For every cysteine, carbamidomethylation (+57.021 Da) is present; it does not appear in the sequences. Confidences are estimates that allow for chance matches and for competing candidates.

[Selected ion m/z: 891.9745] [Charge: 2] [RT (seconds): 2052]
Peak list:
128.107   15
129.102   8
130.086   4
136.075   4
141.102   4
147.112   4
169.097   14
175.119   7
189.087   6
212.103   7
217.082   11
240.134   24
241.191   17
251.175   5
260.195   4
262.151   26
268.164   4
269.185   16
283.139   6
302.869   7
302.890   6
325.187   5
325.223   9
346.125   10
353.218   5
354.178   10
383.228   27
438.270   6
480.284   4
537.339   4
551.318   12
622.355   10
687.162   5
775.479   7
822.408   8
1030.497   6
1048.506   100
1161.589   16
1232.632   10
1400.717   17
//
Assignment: (ac)-ILNPAAIPEGQFIDSR
Estimated probability: 85%
Chemical formula: C80H127N21O25 | Calculated monoisotopic mass: 1781.9312 Da | Matched intensity: 79% | Bond coverage: 9 of 15 | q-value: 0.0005 | Residues whose order the peaks leave open: I1-L2, P8-E9, G10-D14
Fragment matches:
1048.506	y9
383.228	b3
262.151	y2
240.134	int PAA
241.191	a2
1400.717	y13
1161.589	y10
269.185	b2
128.107	a1
169.097	int PA
551.318	b5
1232.632	y11
622.355	b6
354.178	int NPAA
822.408	y7
175.119	y1
212.103	int NP
283.139	int NPA
1030.497	y9-H2O
325.187	int LNP
353.218	int PAAI
251.175	b2-H2O
141.102	int PA-CO
480.284	b4

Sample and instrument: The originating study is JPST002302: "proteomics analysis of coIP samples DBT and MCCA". The sample is from Mus musculus. Sample conditions: genotype: wild type; treatment: IgG control pull-down. The protein sample was treated with trypsin for digestion. Recorded with HCD fragmentation (instrument: Q Exactive).